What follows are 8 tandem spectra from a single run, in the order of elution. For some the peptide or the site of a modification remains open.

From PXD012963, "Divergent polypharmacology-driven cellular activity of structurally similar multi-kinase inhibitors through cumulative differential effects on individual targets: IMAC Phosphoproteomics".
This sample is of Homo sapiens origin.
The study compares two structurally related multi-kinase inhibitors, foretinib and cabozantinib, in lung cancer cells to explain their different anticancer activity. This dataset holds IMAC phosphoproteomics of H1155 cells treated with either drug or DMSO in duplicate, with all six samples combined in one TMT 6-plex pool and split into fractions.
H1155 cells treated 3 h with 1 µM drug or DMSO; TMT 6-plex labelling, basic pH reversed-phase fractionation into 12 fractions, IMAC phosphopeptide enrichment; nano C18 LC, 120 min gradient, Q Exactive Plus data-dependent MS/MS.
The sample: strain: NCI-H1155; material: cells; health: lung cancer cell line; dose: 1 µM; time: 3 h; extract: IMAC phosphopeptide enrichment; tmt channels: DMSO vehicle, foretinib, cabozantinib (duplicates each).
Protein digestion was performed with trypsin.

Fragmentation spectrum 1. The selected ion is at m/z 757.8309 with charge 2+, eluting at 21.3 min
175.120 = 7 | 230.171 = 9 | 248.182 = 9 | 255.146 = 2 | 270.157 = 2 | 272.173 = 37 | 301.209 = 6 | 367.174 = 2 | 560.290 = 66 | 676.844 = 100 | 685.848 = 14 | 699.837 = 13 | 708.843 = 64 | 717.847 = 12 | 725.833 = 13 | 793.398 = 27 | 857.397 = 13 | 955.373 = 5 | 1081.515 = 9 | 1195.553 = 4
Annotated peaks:
m/z 175.120: y1+ +R
m/z 272.173: y2+ +P
m/z 955.373: y9+
m/z 301.209: b1+ +(+229.16)-A
m/z 560.290: b4+ +SGD
m/z 255.146: y2-NH3+
m/z 857.397: y9-H3PO4+
m/z 708.843: p-H3PO4++
m/z 725.833: p-CH4SO++
m/z 230.171: whole tag
Interpretation: (+229.16)-ASGDPGASGM(+15.99)S(+79.97)PR (fairly confident, 85%) or (+229.16)-ASGDPGAS(+79.97)GM(+15.99)SPR (doubtful, 5%)
Too few site-determining ions to place the modification firmly.
Chemical formula: C54[13C]4H97N17[15N]O25PS
Taxon: Homo sapiens
Residues whose order the peaks leave open: S2-D4, P5-S11

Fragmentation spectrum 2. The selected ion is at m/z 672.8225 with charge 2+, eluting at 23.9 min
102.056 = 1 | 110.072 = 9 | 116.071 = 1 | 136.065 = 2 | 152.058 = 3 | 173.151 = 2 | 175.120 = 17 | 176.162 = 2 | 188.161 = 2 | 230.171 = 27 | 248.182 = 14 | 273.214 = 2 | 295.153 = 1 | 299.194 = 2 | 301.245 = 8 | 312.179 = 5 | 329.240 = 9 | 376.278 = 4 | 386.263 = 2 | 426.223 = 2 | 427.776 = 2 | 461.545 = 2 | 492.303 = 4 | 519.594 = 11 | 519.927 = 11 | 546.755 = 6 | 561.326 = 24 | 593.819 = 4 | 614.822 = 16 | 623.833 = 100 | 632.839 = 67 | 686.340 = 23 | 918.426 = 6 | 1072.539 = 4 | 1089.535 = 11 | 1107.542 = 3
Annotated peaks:
m/z 175.120: y1+ +R
m/z 312.179: y2+ +H
m/z 426.223: y3+ +N
m/z 686.340: y5+ +PY
m/z 329.240: b1+ +(+229.16)-V
m/z 492.303: b2+ +Y
m/z 295.153: y2-NH3+
m/z 918.426: y7-H3PO4+
m/z 561.326: b3-H3PO4+
m/z 1072.539: b7-H3PO4+
m/z 301.245: a1+
m/z 623.833: p-H3PO4++
m/z 110.072: Imm-H
m/z 230.171: whole tag
Interpretation: (+229.16)-VYS(+79.97)PYNHR (confident, 99%)
Chemical formula: C55[13C]4H87N15[15N]O18P
Taxon: Homo sapiens
Residues whose order the peaks leave open: P4-Y5

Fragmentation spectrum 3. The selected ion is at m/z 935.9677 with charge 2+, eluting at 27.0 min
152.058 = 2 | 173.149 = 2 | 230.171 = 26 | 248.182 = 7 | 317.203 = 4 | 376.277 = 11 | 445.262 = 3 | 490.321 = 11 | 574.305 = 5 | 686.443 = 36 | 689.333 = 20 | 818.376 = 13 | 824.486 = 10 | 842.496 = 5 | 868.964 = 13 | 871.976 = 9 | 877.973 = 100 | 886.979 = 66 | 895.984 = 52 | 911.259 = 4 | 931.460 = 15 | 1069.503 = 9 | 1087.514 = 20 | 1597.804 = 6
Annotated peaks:
m/z 376.277: y1+ +K(+229.16)
m/z 490.321: y2+ +N
m/z 686.443: y4+ +PV
m/z 317.203: b1+ +(+229.16)-S
m/z 445.262: b2+ +Q
m/z 574.305: b3+ +E
m/z 689.333: b4+ +D
m/z 818.376: b5+ +E
m/z 931.460: b6+ +I
m/z 842.496: y6-H3PO4+
m/z 1087.514: b8-H3PO4+
m/z 886.979: p-H3PO4++
m/z 230.171: whole tag
Interpretation: (+229.16)-SQEDEISS(+79.97)PVNK(+229.16) (fairly confident, 85%) or (+229.16)-SQEDEIS(+79.97)SPVNK(+229.16) (doubtful, 15%)
Too few site-determining ions to place the modification firmly.
Chemical formula: C70[13C]8H130N17[15N]2O31P
Taxon: Homo sapiens
Residues whose order the peaks leave open: S7-S8, P9-V10

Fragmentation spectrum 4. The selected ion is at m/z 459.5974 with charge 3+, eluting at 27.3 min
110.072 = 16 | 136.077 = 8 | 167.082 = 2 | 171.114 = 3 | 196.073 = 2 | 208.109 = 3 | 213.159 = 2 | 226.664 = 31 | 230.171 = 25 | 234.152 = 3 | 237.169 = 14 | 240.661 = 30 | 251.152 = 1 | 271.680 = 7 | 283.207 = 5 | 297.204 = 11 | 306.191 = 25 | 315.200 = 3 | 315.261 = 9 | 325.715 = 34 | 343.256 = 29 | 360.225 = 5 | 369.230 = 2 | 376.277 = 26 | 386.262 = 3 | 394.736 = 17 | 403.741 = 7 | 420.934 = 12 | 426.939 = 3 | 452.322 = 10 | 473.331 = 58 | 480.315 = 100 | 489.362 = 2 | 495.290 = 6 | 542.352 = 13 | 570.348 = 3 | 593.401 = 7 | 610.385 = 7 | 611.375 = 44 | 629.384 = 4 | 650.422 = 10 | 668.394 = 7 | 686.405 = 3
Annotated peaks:
m/z 376.277: y1+ +K(+229.16)
m/z 473.331: y2+ +P
m/z 237.169: y2++
m/z 343.256: b1+ +(+229.16)-I
m/z 480.315: b2+ +H
m/z 240.661: b2++
m/z 593.401: b3+ +L
m/z 297.204: b3++
m/z 650.422: b4+ +G
m/z 325.715: b4++
m/z 369.230: b5++ +S
m/z 542.352: y3-H3PO4+
m/z 271.680: y3-H3PO4++
m/z 629.384: y4-H3PO4+
m/z 686.405: y5-H3PO4+
m/z 360.225: b5-H2O++
m/z 403.741: b6-H3PO4++
m/z 315.261: a1+
m/z 452.322: a2+
m/z 426.939: p-H3PO4+++
m/z 171.114: LG internal
m/z 251.152: HL internal
m/z 110.072: Imm-H
m/z 230.171: whole tag
Interpretation: (+229.16)-IHLGSS(+79.97)PK(+229.16) (confident, 98%)
Chemical formula: C53[13C]8H104N13[15N]2O18P
Taxon: Homo sapiens
Residues whose order the peaks leave open: none

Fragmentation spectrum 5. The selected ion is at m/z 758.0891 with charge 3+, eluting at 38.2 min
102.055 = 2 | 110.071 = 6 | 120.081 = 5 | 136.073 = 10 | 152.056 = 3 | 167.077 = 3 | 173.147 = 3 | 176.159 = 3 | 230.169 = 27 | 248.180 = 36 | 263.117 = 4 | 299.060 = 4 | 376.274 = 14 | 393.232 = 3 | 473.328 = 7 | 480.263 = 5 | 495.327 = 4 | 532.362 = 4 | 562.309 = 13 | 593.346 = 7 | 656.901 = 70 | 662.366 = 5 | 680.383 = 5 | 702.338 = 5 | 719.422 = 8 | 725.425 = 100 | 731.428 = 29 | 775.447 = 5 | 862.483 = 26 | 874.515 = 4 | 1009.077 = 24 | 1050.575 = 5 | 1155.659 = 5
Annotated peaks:
m/z 376.274: y1+ +K(+229.16)
m/z 495.327: y4++ +QQK(+229.16)
m/z 656.901: y7++ +PPE
m/z 393.232: b1+ +(+229.16)-Y
m/z 480.263: b2+ +S
m/z 593.346: b3+ +I
m/z 680.383: b4+ +S
m/z 662.366: b4-H2O+
m/z 775.447: b5-H2O+
m/z 862.483: b6-H3PO4+
m/z 725.425: p-H3PO4+++
m/z 102.055: Imm-E
m/z 136.073: Imm-Y
m/z 230.169: whole tag
Interpretation: (+229.16)-YSISLS(+79.97)PPEQQK(+229.16)K(+229.16) (fairly confident, 95%)
Chemical formula: C91[13C]12H170N20[15N]3O31P
Taxon: Homo sapiens
Residues whose order the peaks leave open: L5-S6, P7-E9, Q10-K12

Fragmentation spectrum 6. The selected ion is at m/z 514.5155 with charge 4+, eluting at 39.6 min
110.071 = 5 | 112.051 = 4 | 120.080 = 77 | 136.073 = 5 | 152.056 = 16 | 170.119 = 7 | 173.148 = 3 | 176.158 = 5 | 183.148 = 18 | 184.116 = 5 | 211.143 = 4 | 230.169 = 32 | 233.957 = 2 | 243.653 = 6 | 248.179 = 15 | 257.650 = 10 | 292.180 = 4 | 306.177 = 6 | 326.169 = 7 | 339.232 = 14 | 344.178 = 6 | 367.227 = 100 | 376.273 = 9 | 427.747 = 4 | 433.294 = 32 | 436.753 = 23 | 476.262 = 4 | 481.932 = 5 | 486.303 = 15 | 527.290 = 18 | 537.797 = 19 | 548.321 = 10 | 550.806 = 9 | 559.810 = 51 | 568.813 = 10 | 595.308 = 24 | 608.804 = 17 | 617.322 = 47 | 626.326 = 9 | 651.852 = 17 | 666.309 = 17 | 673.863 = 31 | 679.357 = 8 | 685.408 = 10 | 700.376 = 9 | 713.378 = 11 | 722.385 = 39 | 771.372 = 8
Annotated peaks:
m/z 376.273: y1+ +K(+229.16)
m/z 433.294: y2+ +G
m/z 548.321: y3+ +D
m/z 679.357: y4+ +M
m/z 666.309: y9++
m/z 771.372: y11++ +PL
m/z 367.227: b1+ +(+229.16)-H
m/z 184.116: b1++
m/z 257.650: b2++ +F
m/z 306.177: b3++ +P
m/z 559.810: y8-H3PO4++
m/z 617.322: y9-H3PO4++
m/z 673.863: y10-H3PO4++
m/z 722.385: y11-H3PO4++
m/z 339.232: a1+
m/z 486.303: a2+
m/z 183.148: PL-CO internal
m/z 211.143: PL internal
m/z 326.169: PLD internal
m/z 110.071: Imm-H
m/z 120.080: Imm-F
m/z 230.169: whole tag
Interpretation: (+229.16)-HFPLDLRTS(+79.97)MDGK(+229.16) (leaning, 65%) or (+229.16)-HFPLDLRT(+79.97)SMDGK(+229.16) (doubtful, 30%)
Too few site-determining ions to place the modification firmly.
Taxon: Homo sapiens

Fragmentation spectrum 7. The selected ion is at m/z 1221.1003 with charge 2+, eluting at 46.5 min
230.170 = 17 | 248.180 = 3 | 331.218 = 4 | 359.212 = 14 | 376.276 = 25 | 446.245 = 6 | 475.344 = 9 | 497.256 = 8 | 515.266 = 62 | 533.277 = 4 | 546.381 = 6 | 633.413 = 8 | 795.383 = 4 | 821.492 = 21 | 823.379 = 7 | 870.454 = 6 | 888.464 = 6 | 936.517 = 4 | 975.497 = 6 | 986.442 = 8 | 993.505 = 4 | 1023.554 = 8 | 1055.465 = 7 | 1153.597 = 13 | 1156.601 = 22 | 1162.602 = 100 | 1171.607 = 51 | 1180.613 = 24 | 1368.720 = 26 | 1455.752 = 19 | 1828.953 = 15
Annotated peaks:
m/z 376.276: y1+ +K(+229.16)
m/z 475.344: y2+ +V
m/z 546.381: y3+ +A
m/z 633.413: y4+ +S
m/z 821.492: y6+ +ST
m/z 936.517: y7+ +D
m/z 1023.554: y8+ +S
m/z 1368.720: y11+ +PTF
m/z 1455.752: y12+ +S
m/z 1828.953: y15+ +PLY
m/z 359.212: b1+ +(+229.16)-E
m/z 446.245: b2+ +S
m/z 823.379: b5+ +S(+79.97)PL
m/z 986.442: b6+ +Y
m/z 1153.597: y9-NH3+
m/z 515.266: b3-H3PO4+
m/z 888.464: b6-H3PO4+
m/z 975.497: b7-H3PO4+
m/z 1055.465: b7-H2O+
m/z 331.218: a1+
m/z 795.383: a5+
m/z 230.170: whole tag
Interpretation: (+229.16)-ESS(+79.97)PLYSPTFSDSTSAVK(+229.16) (confident, 99%)
Chemical formula: C99[13C]8H168N21[15N]2O39P
Taxon: Homo sapiens
Residues whose order the peaks leave open: P4-L5, P8-F10, S13-T14

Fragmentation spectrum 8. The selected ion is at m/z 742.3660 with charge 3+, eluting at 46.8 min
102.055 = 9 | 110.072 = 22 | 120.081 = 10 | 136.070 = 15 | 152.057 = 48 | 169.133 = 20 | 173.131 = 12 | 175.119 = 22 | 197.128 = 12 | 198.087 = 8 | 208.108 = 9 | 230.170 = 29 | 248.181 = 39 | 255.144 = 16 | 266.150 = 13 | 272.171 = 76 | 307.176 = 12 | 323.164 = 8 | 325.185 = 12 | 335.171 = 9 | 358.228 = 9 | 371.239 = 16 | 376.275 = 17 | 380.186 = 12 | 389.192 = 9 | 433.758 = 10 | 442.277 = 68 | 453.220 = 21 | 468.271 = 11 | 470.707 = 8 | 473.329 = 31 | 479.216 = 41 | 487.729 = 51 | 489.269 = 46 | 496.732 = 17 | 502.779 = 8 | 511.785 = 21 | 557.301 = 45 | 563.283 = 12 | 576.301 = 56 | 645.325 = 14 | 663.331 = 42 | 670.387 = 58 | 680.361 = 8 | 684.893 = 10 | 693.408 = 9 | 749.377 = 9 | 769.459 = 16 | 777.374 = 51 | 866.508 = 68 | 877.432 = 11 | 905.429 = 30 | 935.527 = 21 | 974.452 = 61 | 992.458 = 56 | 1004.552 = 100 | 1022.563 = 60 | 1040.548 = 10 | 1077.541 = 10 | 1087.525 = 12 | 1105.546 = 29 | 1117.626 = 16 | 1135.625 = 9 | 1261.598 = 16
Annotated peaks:
m/z 175.119: y1+ +R
m/z 272.171: y2+ +P
m/z 371.239: y3+ +V
m/z 442.277: y4+ +A
m/z 557.301: y5+ +D
m/z 670.387: y6+ +L
m/z 769.459: y7+ +V
m/z 866.508: y8+ +P
m/z 433.758: y8++
m/z 358.228: b2+ +(+229.16)-AG
m/z 489.269: b3+ +M
m/z 576.301: b4+ +S
m/z 663.331: b5+ +S
m/z 777.374: b6+ +N
m/z 905.429: b7+ +Q
m/z 992.458: b8+ +S
m/z 1105.546: b9+ +I
m/z 255.144: y2-NH3+
m/z 935.527: y9-H3PO4+
m/z 468.271: y9-H3PO4++
m/z 1022.563: y10-H3PO4+
m/z 511.785: y10-H3PO4++
m/z 645.325: b5-H2O+
m/z 974.452: b8-H2O+
m/z 1261.598: b11-H3PO4+
m/z 749.377: a6+
m/z 877.432: a7+
m/z 169.133: PV-CO internal
m/z 197.128: PV internal
m/z 230.170: whole tag
Interpretation: (+229.16)-AGMSSNQSISS(+79.97)PVLDAVPR (confident, 98%)
Chemical formula: C87[13C]4H155N25[15N]O34PS
Taxon: Homo sapiens
Residues whose order the peaks leave open: A1-G2, S10-S11